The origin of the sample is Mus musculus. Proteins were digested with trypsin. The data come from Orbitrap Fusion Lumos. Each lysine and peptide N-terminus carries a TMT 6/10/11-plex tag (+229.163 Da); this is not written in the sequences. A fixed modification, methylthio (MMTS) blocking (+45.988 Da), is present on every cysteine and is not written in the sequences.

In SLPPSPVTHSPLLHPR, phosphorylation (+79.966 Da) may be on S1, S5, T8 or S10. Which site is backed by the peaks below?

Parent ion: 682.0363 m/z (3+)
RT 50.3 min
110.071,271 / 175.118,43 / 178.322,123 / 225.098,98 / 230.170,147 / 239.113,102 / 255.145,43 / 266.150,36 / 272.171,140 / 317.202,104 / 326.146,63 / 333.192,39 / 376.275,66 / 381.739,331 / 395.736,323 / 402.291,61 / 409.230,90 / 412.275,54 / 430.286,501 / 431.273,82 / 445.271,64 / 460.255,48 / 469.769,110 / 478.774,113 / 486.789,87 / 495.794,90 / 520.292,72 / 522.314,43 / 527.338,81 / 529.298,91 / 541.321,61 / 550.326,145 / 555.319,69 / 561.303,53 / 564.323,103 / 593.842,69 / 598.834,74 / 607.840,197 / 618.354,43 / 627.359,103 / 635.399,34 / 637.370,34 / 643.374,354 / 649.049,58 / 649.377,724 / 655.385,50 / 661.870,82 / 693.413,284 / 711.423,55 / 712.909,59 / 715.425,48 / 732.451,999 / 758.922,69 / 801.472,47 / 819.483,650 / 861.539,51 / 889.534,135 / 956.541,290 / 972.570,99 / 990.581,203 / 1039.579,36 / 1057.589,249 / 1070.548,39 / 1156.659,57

The site that agrees with y9^2+ at 529.298, y11^2+ at 627.359 and y9 at 1057.589 is S5 and not T8. Supporting ion data: b1 at 317.202, b2 at 430.286 and b3 at 527.338. Fit: S5, not S1. Agreement with y7 at 819.483, y8 at 956.541 and y9 at 1057.589 is found for S5 but not for S10. The site is S5, and the peptide is written SLPPS[Phospho]PVTHSPLLHPR.

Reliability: near certain, 99%
Fragment ions:
y6: 732.451
precursor-98^3+: 649.377
y7: 819.483
b2: 430.286
y8: 956.541
b5-98: 693.413
H immonium: 110.071
y9: 1057.589
b8-98: 990.581
b10-98^2+: 607.840
whole tag: 230.170
y2: 272.171
b7-98: 889.534
y8^2+: 478.774
y8-18^2+: 469.769
b1: 317.202
y11^2+: 627.359
b9-98^2+: 564.323
int TH: 239.113
int HS: 225.098
y9^2+: 529.298
y3: 409.230
y12-98^2+: 661.870
b3: 527.338
y9-18^2+: 520.292
y14-98^2+: 758.922
int THS: 326.146
a2: 402.291
b12-98^2+: 712.909
y10: 1156.659
b2-18: 412.275
y6-17: 715.425
y7-18: 801.472
y4: 522.314
y11-18^2+: 618.354
y1: 175.118
y2-17: 255.145
b8-18: 1070.548
y9-18: 1039.579
y5: 635.399